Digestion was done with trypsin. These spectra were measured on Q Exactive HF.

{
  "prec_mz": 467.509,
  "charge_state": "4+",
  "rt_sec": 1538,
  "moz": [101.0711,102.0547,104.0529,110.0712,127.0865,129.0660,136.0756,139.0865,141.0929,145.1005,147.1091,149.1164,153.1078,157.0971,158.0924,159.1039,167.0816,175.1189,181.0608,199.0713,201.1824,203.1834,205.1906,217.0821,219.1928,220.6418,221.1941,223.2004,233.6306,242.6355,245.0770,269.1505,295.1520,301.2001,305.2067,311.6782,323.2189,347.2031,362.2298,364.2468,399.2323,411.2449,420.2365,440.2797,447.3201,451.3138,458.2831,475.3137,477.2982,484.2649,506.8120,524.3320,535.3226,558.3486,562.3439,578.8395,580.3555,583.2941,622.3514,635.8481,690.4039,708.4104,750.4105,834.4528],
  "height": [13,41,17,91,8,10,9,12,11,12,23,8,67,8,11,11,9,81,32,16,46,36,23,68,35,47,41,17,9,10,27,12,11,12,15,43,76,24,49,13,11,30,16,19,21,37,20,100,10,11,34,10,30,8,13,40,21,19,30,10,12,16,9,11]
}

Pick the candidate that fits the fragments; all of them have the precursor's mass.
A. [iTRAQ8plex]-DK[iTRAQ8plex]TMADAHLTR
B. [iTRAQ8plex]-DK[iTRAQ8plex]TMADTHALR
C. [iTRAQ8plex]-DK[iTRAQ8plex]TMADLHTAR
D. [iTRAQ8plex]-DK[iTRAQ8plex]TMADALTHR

C, that is, [iTRAQ8plex]-DK[iTRAQ8plex]TMADLHTAR. Totals of matched b and y ions: 4 for A, 4 for B, 7 for C and 4 for D.

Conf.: 0.95
Peak annotations: 104.0529 is Imm-M, 110.0712 is Imm-H, 158.0924 is y1-NH3, 175.1189 is y1, 233.6306 is y4-H2O++, 242.6355 is y4++, 347.2031 is y3, 420.2365 is b1, 477.2982 is b3++, 484.2649 is y4, 635.8481 is b6++